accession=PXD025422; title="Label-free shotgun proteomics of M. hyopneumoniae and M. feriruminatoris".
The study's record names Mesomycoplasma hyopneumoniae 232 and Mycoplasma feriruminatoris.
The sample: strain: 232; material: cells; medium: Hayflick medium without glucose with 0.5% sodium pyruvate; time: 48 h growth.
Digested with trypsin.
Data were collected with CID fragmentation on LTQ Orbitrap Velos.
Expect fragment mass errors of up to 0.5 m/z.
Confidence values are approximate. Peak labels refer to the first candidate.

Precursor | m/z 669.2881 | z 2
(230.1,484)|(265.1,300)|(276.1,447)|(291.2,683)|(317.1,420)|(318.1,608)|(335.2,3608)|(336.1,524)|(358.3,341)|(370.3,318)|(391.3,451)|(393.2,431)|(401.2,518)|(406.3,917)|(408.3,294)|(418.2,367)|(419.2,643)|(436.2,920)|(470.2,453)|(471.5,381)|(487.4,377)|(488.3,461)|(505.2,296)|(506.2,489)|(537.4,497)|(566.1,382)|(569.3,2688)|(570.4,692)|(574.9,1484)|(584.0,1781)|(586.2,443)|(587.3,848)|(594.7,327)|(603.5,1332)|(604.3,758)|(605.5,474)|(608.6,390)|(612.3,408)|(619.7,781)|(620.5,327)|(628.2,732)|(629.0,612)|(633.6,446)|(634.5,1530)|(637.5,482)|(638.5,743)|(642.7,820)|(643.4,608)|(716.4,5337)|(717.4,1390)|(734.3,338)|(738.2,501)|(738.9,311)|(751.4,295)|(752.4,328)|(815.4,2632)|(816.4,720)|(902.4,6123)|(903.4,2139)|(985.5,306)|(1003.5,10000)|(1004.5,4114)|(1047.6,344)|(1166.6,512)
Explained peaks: y3 = 291.2 | b3-H2O = 317.1 | b3-NH3 = 318.1 | b3 = 335.2 | y4 = 406.3 | b4-H2O = 418.2 | b4-NH3 = 419.2 | b4 = 436.2 | b5-H2O = 505.2 | b5-NH3 = 506.2 | y5 = 569.3 | y5+i = 570.4 | y10-H2O²⁺ = 574.9 | y10²⁺ = 584.0 | y11-H2O²⁺ = 603.5 | y11²⁺ = 612.3 | y6 = 716.4 | y6+i = 717.4 | b7-H2O = 751.4 | y7 = 815.4 | y7+i = 816.4 | y8 = 902.4 | y8+i = 903.4 | y9-H2O = 985.5 | y9 = 1003.5 | y9+i = 1004.5 | b9 = 1047.6 | y10 = 1166.6
Possible peptides:
#1 NGYTSVM(+15.99)YDGSK | 99%
Modified residues: oxidation on M7
Calculated mass: 1336.5605 Da
Error: +0.8 ppm
Bonds covered: 9 of 11
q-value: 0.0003
Source protein: Fructose-bisphosphate aldolase (fba, Q602D6)
Protein positions: 98-109
Taxon: Mesomycoplasma hyopneumoniae
Observed mass: 1336.562 Da